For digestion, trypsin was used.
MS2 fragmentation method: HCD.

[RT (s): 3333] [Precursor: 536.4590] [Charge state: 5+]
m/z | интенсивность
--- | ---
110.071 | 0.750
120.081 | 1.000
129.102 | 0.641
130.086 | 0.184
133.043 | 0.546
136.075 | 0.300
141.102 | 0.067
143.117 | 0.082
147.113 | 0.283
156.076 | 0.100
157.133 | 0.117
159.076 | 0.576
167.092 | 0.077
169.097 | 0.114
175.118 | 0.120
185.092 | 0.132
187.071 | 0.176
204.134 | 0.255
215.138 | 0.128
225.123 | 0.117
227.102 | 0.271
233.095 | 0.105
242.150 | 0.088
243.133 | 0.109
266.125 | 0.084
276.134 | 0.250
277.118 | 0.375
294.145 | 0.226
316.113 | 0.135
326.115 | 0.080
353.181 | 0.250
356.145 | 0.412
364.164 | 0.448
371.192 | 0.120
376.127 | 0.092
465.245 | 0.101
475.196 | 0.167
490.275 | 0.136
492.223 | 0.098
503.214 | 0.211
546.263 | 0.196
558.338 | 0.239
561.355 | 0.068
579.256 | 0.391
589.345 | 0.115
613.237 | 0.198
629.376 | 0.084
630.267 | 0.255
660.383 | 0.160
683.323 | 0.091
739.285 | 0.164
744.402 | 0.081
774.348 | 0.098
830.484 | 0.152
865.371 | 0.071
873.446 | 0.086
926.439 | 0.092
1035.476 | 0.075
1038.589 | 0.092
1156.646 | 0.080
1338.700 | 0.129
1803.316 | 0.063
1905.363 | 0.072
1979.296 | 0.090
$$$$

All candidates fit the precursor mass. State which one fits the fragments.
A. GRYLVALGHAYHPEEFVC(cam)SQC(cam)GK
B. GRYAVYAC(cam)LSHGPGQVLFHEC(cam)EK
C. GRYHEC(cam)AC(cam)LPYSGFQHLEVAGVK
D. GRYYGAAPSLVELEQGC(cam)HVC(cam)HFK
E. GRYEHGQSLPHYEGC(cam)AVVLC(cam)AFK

Option A. Matched b and y ions by option: 12 for A, 1 for B, 1 for C, 2 for D and 1 for E.

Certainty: 99%
Ion assignments: 147.113 y1; 204.134 y2; 364.164 y3; 492.223 y4; 579.256 y5; 739.285 y6; 490.275 b4; 589.345 b5; 660.383 b6; 830.484 b8; 1038.589 b10; 1338.700 b12; 129.102 y1-H2O; 130.086 y1-NH3; 475.196 y4-NH3; 242.150 internal ALG; 266.125 internal GHA; 356.145 internal PEE; 376.127 internal C(cam)SQ; 503.214 internal PEEF; 110.071 imm H; 120.081 imm F; 133.043 imm C(cam); 136.075 imm Y